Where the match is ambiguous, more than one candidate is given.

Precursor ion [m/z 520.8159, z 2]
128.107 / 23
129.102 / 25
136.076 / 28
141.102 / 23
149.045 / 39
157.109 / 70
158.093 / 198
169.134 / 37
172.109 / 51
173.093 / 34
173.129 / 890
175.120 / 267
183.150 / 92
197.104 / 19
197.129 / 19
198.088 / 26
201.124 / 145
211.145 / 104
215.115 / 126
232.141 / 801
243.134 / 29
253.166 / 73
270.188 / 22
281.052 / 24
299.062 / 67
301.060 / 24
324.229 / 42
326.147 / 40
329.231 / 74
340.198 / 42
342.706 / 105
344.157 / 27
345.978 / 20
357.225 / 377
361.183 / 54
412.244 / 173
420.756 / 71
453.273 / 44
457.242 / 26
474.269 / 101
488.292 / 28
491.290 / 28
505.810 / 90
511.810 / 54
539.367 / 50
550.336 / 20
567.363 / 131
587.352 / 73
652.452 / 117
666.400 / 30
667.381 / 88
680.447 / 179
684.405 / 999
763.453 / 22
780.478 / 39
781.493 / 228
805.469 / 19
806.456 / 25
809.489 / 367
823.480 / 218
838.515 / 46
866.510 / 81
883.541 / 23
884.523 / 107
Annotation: 684.405 y6, 173.129 a2, 232.141 y2, 357.225 b3, 809.489 b7, 175.120 y1, 781.493 a7, 823.480 y7-NH3, 158.093 y1-NH3, 680.447 b6, 412.244 y7-NH3²⁺, 201.124 b2, 567.363 b5, 215.115 y2-NH3, 652.452 a6, 342.706 y6²⁺, 211.145 int(PL), 474.269 y4, 183.150 int(PL-CO), 667.381 y6-NH3, 866.510 b8, 329.231 a3, 587.352 y5, 420.756 y7²⁺, 157.109 y1-H2O, 361.183 y3, 511.810 precursor-H2O²⁺, 539.367 a5, 838.515 a8, 453.273 int(PLLE), 340.198 b3-NH3, 324.229 int(PLL), 666.400 y6-H2O, 243.134 int(LE), 344.157 y3-NH3, 457.242 y4-NH3, 550.336 b5-NH3
Plausible peptides: {"SIRPLLEGR": "confident, 99%"}
Theoretical neutral mass: 1039.6138 Da; Precursor mass error: +3.3 ppm; Intensity explained: 87%; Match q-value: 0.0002; Measured neutral mass: 1039.617 Da; Residues whose order the peaks leave open: S1-I2

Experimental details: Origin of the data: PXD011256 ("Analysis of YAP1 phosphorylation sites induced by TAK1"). The material is from Homo sapiens. The study maps YAP residues phosphorylated by the kinase TAK1. Flag-tagged YAP was immunoprecipitated from HEK293T cells co-transfected with HA-tagged wild-type TAK1 or a kinase-dead TAK1 mutant, and its phosphorylation sites were compared by LC-MS/MS. Proteolytic enzyme: trypsin. Spectra from LTQ Orbitrap Elite, fragmentation method HCD.